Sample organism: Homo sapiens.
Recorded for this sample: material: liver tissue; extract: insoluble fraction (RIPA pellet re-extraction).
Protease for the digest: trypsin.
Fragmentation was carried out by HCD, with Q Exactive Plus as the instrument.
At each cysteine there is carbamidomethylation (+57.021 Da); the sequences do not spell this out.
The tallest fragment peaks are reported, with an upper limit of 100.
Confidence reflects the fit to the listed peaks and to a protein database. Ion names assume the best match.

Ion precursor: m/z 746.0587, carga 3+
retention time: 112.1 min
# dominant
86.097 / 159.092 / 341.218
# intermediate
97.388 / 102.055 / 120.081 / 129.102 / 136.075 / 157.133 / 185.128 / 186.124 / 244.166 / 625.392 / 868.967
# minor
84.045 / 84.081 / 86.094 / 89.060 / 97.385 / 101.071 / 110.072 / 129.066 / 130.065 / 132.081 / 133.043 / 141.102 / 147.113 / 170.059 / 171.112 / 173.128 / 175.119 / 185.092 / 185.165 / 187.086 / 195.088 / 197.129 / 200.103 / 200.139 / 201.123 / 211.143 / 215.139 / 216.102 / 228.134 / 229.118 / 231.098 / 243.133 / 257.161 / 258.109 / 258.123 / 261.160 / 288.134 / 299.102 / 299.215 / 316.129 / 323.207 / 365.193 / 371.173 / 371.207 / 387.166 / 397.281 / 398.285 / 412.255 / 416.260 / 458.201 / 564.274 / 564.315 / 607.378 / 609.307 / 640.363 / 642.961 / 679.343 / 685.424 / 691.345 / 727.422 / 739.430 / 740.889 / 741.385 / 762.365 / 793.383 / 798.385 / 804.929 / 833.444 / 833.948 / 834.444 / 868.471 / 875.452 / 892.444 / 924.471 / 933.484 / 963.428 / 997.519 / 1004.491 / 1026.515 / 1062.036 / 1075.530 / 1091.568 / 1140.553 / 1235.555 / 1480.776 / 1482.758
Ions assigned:
147.113 y1 +K
244.166 y2 +P
341.218 y3 +P
171.112 y3^2+
412.255 y4 +A
640.363 y6 +EV
739.430 y7 +V
868.471 y8 +E
997.519 y9 +E
1480.776 y13
740.889 y13^2+
804.929 y14^2+ +K
833.444 y15^2+ +G
868.967 y16^2+ +A
933.484 y17^2+ +E
1026.515 y18^2+ +W
1062.036 y19^2+ +A
185.128 b2 +IA
371.207 b3 +W
129.102 y1-H2O
323.207 y3-H2O
924.471 y17-H2O^2+
157.133 a2
101.071 int. AG-CO
129.066 int. AG
186.124 int. GK
201.123 int. EV-CO
211.143 int. PL
215.139 int. IE-CO
229.118 int. EV
243.133 int. IE
257.161 int. AGK
258.109 int. EAG
258.123 int. AW
288.134 int. WE-CO
316.129 int. WE
371.173 int. PLC
387.166 int. AWE
458.201 int. AWEA
84.045 imm. E-H2O
84.081 imm. K-NH3
86.097 imm. L/I
102.055 imm. E
133.043 imm. C(cam)
159.092 imm. W
833.948 y15^2+ isotope
834.444 y15^2+ 2nd isotope
Proposed sequence: IAWEAGKPLCIEEVEVAPPK, high, 99%
Modifications: only the fixed ones
Chemical formula: C102H162N24O30S
Calculated monoisotopic mass: 2235.1609 Da
Error: -3.0 ppm
Matched intensity: 68%
Cleavages seen: 15 of 19
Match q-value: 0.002
From protein: All-trans-retinol dehydrogenase [NAD(+)] ADH4 (ADH4, P08319)
Measured neutral mass: 2235.154 Da
Order taken from the database: P8-I11, E15-V16